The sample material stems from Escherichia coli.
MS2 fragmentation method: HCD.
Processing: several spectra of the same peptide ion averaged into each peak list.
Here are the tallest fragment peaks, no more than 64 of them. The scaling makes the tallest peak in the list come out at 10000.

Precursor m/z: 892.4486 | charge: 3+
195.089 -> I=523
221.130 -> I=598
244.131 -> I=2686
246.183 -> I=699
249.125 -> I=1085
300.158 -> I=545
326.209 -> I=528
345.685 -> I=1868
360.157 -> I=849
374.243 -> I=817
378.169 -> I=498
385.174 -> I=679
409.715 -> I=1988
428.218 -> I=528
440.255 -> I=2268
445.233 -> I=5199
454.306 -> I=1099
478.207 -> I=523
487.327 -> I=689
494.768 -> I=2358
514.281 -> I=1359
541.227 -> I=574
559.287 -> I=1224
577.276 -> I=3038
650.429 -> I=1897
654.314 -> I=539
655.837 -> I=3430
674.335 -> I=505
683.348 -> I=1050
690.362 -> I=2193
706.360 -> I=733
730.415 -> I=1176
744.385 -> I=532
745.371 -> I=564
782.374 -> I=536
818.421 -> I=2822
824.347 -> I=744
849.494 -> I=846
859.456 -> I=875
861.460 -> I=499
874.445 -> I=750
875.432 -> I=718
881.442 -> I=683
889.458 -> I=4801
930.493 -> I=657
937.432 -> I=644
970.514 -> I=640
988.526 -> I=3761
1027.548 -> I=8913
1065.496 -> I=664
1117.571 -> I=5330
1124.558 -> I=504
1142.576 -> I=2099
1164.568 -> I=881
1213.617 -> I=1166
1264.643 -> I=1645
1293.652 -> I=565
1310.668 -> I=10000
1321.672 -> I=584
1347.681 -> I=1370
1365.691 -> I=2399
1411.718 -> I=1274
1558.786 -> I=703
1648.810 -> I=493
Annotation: 195.089 b2+, 221.130 internal FT-CO, 246.183 y2+, 249.125 internal FT, 300.158 internal AVE, 345.685 b7++, 360.157 internal EFT-H2O, 374.243 y3+, 378.169 internal EFT, 385.174 internal TPAD, 409.715 b8++, 428.218 internal QAVE, 445.233 b9++, 478.207 b5+, 487.327 y4+, 494.768 b10++, 514.281 y9++, 541.227 internal PAENE, 559.287 b11++, 577.276 b6+, 654.314 internal PAENEI, 655.837 y12++, 683.348 b13++, 690.362 b7+, 706.360 y13++, 730.415 y6+, 818.421 b8+, 859.456 y7+, 861.460 a9+, 889.458 b9+, 930.493 y8+, 970.514 b10-H2O+, 988.526 b10+, 1027.548 y9+, 1117.571 b11+, 1124.558 y10-H2O+, 1142.576 y10+, 1213.617 y11+, 1264.643 b12+, 1293.652 y12-NH3+, 1310.668 y12+, 1347.681 b13-H2O+, 1365.691 b13+, 1411.718 y13+, 1558.786 y14+, 1648.810 b16+
Best candidate: HGGPEVLQAVEFTPADPAENEIQVK (confidence 0.99)
Calculated monoisotopic mass: 2674.3239 Da
Matched intensity: 83%
Cleavages seen: 19 of 24
Residues whose order the peaks leave open: H1-G2, G3-E5, N20-E21, V24-K25